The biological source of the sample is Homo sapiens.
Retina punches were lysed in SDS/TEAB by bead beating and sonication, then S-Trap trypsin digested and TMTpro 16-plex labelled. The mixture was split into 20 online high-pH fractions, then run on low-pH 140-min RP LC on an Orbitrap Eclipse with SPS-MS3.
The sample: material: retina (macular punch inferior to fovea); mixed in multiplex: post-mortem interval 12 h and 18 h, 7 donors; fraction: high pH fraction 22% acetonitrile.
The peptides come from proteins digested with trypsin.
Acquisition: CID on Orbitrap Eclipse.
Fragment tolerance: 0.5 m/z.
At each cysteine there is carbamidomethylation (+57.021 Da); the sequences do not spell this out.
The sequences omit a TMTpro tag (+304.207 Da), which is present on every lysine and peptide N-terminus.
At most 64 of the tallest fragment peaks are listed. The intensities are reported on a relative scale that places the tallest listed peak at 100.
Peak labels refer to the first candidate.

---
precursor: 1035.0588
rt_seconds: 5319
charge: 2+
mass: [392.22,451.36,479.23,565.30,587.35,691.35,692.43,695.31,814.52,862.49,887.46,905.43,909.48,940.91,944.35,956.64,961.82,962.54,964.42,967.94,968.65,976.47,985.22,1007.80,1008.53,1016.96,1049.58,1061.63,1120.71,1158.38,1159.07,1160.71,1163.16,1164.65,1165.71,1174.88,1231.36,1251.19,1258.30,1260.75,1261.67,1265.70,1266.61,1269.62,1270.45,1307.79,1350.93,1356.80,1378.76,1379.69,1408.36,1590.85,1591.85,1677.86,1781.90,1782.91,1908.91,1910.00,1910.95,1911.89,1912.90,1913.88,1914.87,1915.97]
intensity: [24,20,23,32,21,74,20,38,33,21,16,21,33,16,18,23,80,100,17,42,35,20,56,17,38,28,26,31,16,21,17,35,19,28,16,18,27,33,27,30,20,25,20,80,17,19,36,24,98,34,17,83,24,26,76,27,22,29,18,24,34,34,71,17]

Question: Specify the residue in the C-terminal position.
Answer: Arginine, written R.

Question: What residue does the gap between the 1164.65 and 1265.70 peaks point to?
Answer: Spacing 101.05 -> threonine (T), residue mass 101.05.

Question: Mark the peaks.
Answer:
| m/z | ion |
|---|---|
| 392.22 | b1 |
| 451.36 | a2 |
| 479.23 | b2 |
| 691.35 | b4 |
| 692.43 | b4 isotope |
| 695.31 | y5 |
| 887.46 | b6-H2O |
| 905.43 | b6 |
| 909.48 | y7 |
| 962.54 | b7 |
| 1008.53 | y8 |
| 1061.63 | b8 |
| 1160.71 | b9 |
| 1164.65 | y10 |
| 1165.71 | y10 isotope |
| 1265.70 | y11 |
| 1266.61 | y11 isotope |
| 1356.80 | b11-H2O |
| 1378.76 | y12 |
| 1379.69 | y12 isotope |
| 1590.85 | y14 |
| 1591.85 | y14 isotope |
| 1677.86 | y15 |
| 1781.90 | b14 |
| 1782.91 | b14 isotope |

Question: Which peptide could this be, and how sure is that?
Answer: SSPDLTGVVTIYEDLR
ID confidence: 99%
Competing matches: none

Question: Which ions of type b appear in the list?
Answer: b1, b2, b4, b6, b7, b8, b9 and b14.

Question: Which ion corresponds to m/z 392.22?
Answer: mz=392.22; ion=b1; description=the first residue (S), charge 1+

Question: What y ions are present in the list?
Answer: y5, y7, y8, y10, y11, y12, y14 and y15.